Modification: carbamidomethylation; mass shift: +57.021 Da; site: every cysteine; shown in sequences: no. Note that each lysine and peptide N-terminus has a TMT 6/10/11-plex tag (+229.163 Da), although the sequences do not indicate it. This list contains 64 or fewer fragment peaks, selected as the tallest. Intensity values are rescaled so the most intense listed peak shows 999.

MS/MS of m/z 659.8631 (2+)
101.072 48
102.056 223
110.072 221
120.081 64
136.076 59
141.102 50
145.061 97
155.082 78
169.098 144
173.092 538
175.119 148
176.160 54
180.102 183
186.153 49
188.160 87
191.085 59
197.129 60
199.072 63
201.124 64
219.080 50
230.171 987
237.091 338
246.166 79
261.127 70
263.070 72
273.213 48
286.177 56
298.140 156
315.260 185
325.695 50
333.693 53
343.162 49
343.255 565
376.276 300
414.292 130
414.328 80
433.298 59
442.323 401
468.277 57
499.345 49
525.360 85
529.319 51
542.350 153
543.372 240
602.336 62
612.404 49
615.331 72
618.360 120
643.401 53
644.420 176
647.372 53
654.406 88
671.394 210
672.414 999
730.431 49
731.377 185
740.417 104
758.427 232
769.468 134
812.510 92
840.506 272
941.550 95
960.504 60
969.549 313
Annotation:
* 237.09 = y2 +M[+15.9949]A
* 343.26 = b1 +L
* 442.32 = b2 +V
* 543.37 = b3 +T
* 672.41 = b4 +E
* 769.47 = b5 +P
* 840.51 = b6 +A
* 969.55 = b7 +E
* 173.09 = y2-CH4SO
* 219.08 = y2-H2O
* 286.18 = y3-CH4SO
* 525.36 = b3-H2O
* 654.41 = b4-H2O
* 315.26 = a1
* 414.33 = a2
* 644.42 = a4
* 812.51 = a6
* 941.55 = a7
* 298.14 = internal EPA
* 102.06 = imm(E)
* 230.17 = whole tag
Match: LVTEPAEIM[+15.9949]A (very strong)
Mods: oxidation on M9
Mass error: +4.8 ppm
Matched intensity: 60%
Bond coverage: 8 of 9
From protein: Adenylyl cyclase-associated protein 2 (Cap2, Q9CYT6)
Organism: Mus musculus

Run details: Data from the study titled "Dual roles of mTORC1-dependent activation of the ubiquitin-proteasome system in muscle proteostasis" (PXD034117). The biological material was derived from Mus musculus. The sample: material: skeletal muscle. Protease for the digest: trypsin. Recorded on Q Exactive HF.